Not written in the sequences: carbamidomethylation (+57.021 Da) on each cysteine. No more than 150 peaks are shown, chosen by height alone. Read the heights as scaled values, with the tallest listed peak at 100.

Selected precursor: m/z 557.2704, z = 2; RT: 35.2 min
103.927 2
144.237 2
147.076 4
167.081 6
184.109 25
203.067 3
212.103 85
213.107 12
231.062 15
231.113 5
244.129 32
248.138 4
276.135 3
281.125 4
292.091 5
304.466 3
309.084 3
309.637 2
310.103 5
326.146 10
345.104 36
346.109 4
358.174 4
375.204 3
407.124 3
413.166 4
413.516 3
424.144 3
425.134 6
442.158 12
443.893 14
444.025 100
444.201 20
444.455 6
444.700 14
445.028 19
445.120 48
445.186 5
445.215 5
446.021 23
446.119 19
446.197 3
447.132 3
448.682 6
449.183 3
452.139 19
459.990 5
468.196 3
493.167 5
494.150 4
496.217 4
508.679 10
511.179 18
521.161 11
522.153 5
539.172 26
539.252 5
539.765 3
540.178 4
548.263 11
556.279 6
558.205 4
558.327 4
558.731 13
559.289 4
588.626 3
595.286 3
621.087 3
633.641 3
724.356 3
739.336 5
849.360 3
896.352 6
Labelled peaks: none
Likeliest peptide: unknown
Neutral mass: 1112.526 Da

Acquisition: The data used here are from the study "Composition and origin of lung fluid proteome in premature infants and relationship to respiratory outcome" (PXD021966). The specimen is from Homo sapiens. Experimental condition: material: tracheal aspirate; clinical group: intubated premature infant with lung injury. The enzyme used for digestion was trypsin. The instrument in this experiment was Q Exactive; ions were fragmented by HCD.